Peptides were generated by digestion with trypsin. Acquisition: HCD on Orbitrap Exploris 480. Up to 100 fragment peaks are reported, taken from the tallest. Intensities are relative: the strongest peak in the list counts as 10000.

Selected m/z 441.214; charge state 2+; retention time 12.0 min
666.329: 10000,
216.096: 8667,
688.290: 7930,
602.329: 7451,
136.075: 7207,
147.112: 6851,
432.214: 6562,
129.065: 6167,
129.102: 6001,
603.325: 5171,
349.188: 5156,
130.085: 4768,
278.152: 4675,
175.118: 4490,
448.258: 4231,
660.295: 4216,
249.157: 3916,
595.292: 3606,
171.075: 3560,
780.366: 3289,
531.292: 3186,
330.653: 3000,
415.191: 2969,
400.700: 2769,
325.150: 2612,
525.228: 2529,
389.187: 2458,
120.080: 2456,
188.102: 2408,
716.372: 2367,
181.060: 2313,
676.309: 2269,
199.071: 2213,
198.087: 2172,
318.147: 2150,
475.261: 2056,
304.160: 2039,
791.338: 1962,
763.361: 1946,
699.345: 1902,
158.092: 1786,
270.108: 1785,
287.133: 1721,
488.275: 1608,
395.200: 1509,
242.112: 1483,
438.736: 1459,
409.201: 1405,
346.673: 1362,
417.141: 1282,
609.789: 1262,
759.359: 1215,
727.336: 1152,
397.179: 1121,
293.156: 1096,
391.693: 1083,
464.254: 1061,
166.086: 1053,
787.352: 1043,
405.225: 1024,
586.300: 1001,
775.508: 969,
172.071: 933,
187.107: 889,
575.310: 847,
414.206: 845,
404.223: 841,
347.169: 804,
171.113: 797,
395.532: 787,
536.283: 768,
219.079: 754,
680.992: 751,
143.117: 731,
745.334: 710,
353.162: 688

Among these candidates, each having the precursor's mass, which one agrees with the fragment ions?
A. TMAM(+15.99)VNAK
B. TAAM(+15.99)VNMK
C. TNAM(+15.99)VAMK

C fits best. Number of matched b and y ions: 2 for A, 3 for B and 9 for C.

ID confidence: firm, 99%
Interpreted peaks: y1 147.11 | y2 278.15 | y3 349.19 | y4 448.26 | y5 595.29 | y6 666.33 | y7 780.37 | b2 216.10 | b3 287.13 | y1-H2O 129.10 | y1-NH3 130.09 | y5-CH4SO 531.29 | y6-CH4SO 602.33 | y7-CH4SO 716.37 | b2-H2O 198.09 | b2-NH3 199.07 | b3-NH3 270.11 | b4-NH3 417.14 | a2 188.10 | internal AM(+15.99)V 318.15